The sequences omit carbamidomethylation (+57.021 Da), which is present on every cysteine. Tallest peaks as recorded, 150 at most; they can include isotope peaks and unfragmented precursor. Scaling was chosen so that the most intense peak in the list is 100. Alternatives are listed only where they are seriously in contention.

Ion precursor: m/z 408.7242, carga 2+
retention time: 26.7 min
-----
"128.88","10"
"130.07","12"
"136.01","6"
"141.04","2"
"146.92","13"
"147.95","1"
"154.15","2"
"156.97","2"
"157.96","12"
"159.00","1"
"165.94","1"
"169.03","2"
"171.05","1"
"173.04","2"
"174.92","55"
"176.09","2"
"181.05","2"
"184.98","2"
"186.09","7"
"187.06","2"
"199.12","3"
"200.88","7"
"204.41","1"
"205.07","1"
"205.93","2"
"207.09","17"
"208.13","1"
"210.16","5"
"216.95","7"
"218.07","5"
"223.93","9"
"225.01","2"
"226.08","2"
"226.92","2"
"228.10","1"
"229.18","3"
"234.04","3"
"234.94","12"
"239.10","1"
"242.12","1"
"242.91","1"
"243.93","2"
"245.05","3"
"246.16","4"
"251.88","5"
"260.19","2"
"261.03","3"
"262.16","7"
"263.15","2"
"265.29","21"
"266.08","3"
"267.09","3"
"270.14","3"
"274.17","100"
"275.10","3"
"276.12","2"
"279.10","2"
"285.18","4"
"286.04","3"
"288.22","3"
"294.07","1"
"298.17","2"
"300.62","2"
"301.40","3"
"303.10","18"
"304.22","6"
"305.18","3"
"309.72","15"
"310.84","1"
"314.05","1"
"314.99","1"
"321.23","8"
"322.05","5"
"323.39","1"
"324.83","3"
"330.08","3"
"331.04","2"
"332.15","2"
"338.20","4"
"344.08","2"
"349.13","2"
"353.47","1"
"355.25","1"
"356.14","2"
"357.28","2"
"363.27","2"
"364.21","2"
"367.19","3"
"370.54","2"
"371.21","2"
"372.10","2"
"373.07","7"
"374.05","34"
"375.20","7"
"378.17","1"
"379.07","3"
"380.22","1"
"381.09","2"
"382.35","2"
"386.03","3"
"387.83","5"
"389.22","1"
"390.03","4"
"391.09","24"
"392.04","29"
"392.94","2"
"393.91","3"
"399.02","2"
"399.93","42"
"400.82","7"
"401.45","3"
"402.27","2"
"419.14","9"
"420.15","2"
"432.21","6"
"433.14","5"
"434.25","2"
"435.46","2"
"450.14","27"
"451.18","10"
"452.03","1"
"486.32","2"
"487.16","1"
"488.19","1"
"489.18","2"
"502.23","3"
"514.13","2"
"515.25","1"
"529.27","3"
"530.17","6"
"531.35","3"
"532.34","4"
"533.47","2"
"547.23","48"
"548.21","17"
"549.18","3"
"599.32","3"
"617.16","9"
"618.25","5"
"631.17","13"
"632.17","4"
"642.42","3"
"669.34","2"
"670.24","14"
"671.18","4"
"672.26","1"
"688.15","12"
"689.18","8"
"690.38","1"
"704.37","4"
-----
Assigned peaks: 146.92 y1; 303.10 y2; 450.14 y3; 547.23 y4; 274.17 y4^2; 309.72 y5^2; 514.13 b5; 670.24 b6; 130.07 y1-NH3; 432.21 y3-H2O; 530.17 y4-NH3; 399.93 parent-H2O^2; 451.18 y3 13C; 548.21 y4 13C; 671.18 b6 13C
Top candidate: [Gln->pyro-Glu]-QSAPFRK
Estimated confidence: firm
Next best: none found
Mods: cyclisation to pyroglutamate on the N-terminus
Elemental formula: C37H57N11O10
Theoretical neutral mass: 815.4290 Da
Backbone bonds with an ion: 5 of 6
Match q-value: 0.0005
Organism: Escherichia coli
Observed mass: 815.434 Da

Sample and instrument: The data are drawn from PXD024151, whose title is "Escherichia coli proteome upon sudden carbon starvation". Taxonomy: Escherichia coli. Sample details: material: cells. Protein cleavage by trypsin. Peptides were fragmented with CID and the spectra were recorded on LTQ Orbitrap Elite. The fragment scans are low resolution (about ±0.5 m/z).